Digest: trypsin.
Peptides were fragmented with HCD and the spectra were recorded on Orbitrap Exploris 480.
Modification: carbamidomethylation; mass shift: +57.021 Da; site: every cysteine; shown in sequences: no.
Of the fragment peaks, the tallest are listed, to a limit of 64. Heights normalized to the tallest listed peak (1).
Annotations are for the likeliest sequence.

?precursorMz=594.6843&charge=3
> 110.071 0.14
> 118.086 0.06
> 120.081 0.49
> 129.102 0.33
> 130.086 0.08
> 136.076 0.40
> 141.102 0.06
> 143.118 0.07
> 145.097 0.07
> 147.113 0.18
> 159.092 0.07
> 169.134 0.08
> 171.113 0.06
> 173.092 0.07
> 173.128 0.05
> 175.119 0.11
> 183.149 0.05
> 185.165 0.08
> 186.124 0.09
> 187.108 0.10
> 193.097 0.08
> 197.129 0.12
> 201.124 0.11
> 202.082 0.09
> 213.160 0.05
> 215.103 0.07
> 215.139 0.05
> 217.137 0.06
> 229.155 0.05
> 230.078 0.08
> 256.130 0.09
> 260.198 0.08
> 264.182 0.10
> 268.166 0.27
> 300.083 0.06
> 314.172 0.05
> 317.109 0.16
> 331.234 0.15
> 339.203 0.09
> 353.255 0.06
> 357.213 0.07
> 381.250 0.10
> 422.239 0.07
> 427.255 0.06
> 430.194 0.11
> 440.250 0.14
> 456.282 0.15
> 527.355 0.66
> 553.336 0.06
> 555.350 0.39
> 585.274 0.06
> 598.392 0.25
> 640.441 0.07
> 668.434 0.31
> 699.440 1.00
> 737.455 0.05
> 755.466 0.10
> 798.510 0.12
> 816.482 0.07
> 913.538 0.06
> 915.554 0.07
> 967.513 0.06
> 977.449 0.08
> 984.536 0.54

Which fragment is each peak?
129.102 is y1-H2O+, 130.086 is y1-NH3+, 143.118 is int(VA-CO), 145.097 is int(TA-CO), 147.113 is y1+, 169.134 is int(PV-CO), 171.113 is int(VA), 173.092 is int(TA), 173.128 is int(LS-CO), 185.165 is int(VL-CO), 187.108 is int(DV-CO), 197.129 is int(PV), 201.124 is int(LS), 202.082 is int(SN), 213.160 is int(VL), 215.103 is int(DV), 230.078 is int(ND), 260.198 is y2+, 264.182 is y5++, 268.166 is int(APV), 314.172 is int(DVV), 317.109 is int(SND), 331.234 is y3+, 339.203 is b3-H2O+, 357.213 is b3+, 381.250 is int(PVAI), 427.255 is int(LDVV), 430.194 is int(LSND), 456.282 is b4+, 527.355 is y5+, 555.350 is b5+, 598.392 is y6+, 640.441 is a6+, 668.434 is b6+, 699.440 is y7+, 737.455 is b7-H2O+, 755.466 is b7+, 798.510 is y8+, 913.538 is y9+, 967.513 is b9-NH3+, 984.536 is b9+

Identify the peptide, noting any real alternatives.
* KLDVVLSNDVTAPVAIK | almost certain

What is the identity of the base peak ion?
Ion: y7+. m/z: 699.440. Corresponds to the last 7 residues (TAPVAIK), charge 1+.

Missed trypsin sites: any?
Missed after K1; count 1.

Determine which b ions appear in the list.
b3, b4, b5, b6, b7 and b9.